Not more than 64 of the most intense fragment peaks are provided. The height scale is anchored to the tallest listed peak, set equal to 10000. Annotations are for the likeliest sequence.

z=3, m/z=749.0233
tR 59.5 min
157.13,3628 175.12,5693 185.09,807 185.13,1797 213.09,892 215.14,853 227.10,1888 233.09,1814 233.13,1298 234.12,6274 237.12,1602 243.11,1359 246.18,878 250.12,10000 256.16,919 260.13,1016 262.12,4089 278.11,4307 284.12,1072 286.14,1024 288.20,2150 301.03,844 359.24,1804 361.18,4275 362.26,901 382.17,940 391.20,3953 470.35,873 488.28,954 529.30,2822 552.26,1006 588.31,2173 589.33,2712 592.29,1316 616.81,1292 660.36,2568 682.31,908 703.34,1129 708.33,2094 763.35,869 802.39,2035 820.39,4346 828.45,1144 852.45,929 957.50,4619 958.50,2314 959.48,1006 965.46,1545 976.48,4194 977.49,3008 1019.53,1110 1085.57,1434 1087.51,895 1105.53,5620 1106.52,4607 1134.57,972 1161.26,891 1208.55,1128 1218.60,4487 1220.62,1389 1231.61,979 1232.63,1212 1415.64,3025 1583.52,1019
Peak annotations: 175.12 [y1]; 234.12 [a2]; 243.11 [internal GAN]; 256.16 [internal VVG]; 262.12 [b2]; 286.14 [y5-NH3 2+]; 361.18 [b3]; 588.31 [b6]; 703.34 [y6]; 708.33 [y12 2+]; 763.35 [b14-NH3 2+]; 802.39 [y7]; 965.46 [y8]; 1415.64 [y12]
Candidates:
#1 NFVVGANQPDTHYVDANLDR | 90%
Formula: C97H145N29O33 | Calculated monoisotopic mass: 2244.0560 Da | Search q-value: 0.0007 | Organism: Nitrospira moscoviensis

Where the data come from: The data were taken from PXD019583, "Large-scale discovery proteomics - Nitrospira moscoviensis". The material is from Nitrospira moscoviensis. Deep discovery proteomics of the nitrite-oxidizing bacterium Nitrospira moscoviensis grown on nitrite in a membrane bioreactor, to confirm expression of a genome-scale metabolic model. A soluble/whole-cell protein digest was split into 8 high pH reversed-phase fractions, and a membrane protein fraction was digested with five protease schemes; each was injected in duplicate. Recorded for this sample: run type: fraction series; strain: M-1; genome: NZ_CP011801.1; material: cells; medium: NOB mineral salts medium with nitrite; setting: membrane bioreactor, steady state; extract: soluble protein fraction, high pH reversed-phase fractionated; fraction: high pH fraction 3. The protease used was trypsin. The mass spectrometer used for acquisition was Q Exactive.